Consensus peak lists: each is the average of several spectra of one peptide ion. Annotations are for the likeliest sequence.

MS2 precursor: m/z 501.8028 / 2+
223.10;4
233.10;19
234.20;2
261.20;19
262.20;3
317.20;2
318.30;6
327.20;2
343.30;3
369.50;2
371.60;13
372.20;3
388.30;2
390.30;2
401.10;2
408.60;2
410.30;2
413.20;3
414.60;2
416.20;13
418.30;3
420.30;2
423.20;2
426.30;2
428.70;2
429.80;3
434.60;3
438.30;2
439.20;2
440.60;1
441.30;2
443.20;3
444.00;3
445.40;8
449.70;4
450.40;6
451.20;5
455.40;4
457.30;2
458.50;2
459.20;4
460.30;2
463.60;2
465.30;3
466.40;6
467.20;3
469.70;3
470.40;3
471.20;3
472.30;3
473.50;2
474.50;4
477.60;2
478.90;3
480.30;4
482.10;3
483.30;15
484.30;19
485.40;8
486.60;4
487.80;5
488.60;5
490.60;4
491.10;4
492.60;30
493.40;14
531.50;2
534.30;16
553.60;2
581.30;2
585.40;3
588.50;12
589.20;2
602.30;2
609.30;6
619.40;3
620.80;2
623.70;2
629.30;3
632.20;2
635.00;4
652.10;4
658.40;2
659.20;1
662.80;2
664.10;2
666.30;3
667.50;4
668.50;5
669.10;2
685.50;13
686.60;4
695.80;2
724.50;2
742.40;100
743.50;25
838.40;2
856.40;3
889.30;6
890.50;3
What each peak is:
m/z 317.20: y3 +GLK
m/z 418.30: y4 +T
m/z 588.50: y6 +GL
m/z 685.50: y7 +P
m/z 742.40: y8 +G
m/z 445.40: y9^2+ +F
m/z 261.20: b2 +LF
m/z 318.30: b3 +G
m/z 472.30: b5 +PG
m/z 585.40: b6 +L
m/z 743.50: b8 +TG
m/z 667.50: y7-H2O
m/z 233.10: a2
m/z 492.60: precursor-H2O^2+
ID: LFGPGLTGLK
Certainty: firm
PTMs: none | Formula: C48H79N11O12 | Protein match: Ubiquitin carboxyl-terminal hydrolase 14 (ubp14, Q11119) | Residues: 294-303 | Species: Schizosaccharomyces pombe | Residues the ladder does not order: L9-K10

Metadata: The sample was prepared from Schizosaccharomyces pombe. Fragmentation | CID. Expect fragment mass errors of up to 0.5 m/z.